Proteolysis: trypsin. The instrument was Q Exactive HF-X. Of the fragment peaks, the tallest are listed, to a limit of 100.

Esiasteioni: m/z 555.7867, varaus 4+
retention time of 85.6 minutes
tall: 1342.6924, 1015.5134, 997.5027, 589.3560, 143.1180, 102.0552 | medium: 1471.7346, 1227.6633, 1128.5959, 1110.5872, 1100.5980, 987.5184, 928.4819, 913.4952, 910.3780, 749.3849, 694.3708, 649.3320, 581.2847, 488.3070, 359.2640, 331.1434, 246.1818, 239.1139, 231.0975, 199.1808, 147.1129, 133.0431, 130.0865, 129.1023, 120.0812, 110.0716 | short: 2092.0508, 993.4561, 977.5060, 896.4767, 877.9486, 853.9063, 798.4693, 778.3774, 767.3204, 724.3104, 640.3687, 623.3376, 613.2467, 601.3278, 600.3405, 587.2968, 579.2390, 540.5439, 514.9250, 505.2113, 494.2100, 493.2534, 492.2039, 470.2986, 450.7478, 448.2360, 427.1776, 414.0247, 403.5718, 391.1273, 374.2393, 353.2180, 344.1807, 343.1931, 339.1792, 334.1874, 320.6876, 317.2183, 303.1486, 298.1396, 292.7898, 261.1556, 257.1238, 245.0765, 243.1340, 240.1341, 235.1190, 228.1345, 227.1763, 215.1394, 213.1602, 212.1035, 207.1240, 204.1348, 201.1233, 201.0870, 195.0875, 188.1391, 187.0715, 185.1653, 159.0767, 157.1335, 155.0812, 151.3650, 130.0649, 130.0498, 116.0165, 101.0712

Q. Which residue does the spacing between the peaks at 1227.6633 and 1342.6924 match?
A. The observed gap, 115.0291, agrees with the residue mass of aspartate (D), 115.0269.

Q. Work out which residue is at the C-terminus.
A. Lysine (K).

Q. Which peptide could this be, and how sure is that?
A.
  (cam)-LC(cam)IHLPHSLVDEC(cam)TELVK | 0.90

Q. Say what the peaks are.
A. 1342.69 [b11], 1015.51 [b8], 997.50 [b8-H2O], 589.36 [y5], 102.06 [imm. E], 143.12 [a1], 749.38 [y6], 928.48 [b7], 1110.59 [b9-H2O], 147.11 [y1], 1471.73 [b12], 1128.60 [b9], 1227.66 [b10], 1100.60 [a9], 133.04 [imm. C(cam)], 110.07 [imm. H], 130.09 [y1-NH3], 581.28 [b4], 331.14 [b2], 694.37 [b5], 129.10 [y1-H2O], 246.18 [y2], 488.31 [y4], 359.26 [y3], 649.33 [internal PHSLVD], 231.10 [internal TE], 987.52 [a8], 344.18 [internal TEL], 993.46 [y8], 391.13 [internal EC(cam)T], 243.13 [internal EL], 448.24 [b11+++], 303.15 [a2], 245.08 [internal DE], 185.17 [internal LV-CO], 235.12 [internal PH], 201.12 [internal SL], 470.30 [y4-H2O], 207.12 [internal PH-CO], 215.14 [internal EL-CO], 213.16 [internal LV], 339.18 [b8+++]

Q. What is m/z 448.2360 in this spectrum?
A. m/z 448.2360 is due to b11+++, that is, the first 11 residues (LCIHLPHSLVD), charge 3+.

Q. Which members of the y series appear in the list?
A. y1, y2, y3, y4, y5, y6 and y8.

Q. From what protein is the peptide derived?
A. Prosaposin isoform X1 (408808, A0A7M7GQ60), residues 571 to 588.

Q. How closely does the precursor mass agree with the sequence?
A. Computed m/z 555.7842, giving +4.4 ppm error.